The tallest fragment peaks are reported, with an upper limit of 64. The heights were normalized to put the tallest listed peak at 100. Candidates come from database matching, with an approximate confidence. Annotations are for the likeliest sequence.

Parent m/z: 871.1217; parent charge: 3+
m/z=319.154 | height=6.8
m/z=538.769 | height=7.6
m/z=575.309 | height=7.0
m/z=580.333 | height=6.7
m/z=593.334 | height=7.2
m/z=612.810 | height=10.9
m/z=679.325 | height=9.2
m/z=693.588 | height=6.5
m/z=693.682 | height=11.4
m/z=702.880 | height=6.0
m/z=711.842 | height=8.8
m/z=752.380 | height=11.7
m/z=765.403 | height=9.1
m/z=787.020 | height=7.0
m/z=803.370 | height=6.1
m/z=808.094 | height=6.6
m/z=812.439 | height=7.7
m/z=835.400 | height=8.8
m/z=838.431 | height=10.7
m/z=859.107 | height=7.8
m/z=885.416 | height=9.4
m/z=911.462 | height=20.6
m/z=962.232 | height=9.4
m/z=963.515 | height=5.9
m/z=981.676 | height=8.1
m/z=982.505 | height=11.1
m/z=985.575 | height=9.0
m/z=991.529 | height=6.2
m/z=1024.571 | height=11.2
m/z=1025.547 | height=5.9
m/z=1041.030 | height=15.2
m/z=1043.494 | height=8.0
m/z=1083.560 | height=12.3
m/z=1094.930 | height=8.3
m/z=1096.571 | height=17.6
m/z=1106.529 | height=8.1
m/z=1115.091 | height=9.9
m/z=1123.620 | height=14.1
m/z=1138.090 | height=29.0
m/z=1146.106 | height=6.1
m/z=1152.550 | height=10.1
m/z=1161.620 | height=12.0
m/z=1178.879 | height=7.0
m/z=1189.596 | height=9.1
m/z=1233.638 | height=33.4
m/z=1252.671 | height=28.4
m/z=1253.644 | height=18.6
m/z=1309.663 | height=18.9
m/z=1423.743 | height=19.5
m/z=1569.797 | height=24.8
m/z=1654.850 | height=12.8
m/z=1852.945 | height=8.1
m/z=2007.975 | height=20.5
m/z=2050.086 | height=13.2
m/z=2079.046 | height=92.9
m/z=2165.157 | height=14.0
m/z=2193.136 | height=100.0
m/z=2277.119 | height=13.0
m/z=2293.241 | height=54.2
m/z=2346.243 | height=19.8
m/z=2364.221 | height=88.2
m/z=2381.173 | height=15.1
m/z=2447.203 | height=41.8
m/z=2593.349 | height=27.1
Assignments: y3 (319.154), b5-H2O (575.309), b5 (593.334), b13-H2O 2+ (702.880), b8 (911.462), b9 (1024.571), y10-NH3 (1025.547), b20 2+ (1096.571), b10 (1123.620), b21-H2O 2+ (1138.090), y11 (1189.596), y23-NH3 2+ (1233.638), b11 (1252.671), b12 (1309.663), b14 (1569.797), b17-H2O (1852.945), b18 (2007.975), b19 (2079.046), b21 (2293.241), b22-H2O (2346.243), b22 (2364.221), b23-H2O (2447.203)
Likeliest peptide: KVIHDNFGIVEGLM[+15.9949]TTVHAITATQ
Conf.: 0.99
Other candidates: nothing close
PTMs: oxidation on M14
Molecular formula: C115H187N31O36S
Calculated monoisotopic mass: 2610.3476 Da
Precursor error: -1.6 ppm
Neutral mass: 2610.343 Da
Stretches of unproven order: K1-D5, N6-G8, T15-H18, T23-Q24

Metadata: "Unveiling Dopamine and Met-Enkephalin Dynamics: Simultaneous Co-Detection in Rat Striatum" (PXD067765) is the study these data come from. The sample is from Rattus norvegicus. Sample conditions: material: striatal slice releasate; extract: C18 microbead capture. The peptides under study were measured in the absence of a protease digestion step. Acquisition instrument: timsTOF Pro 2.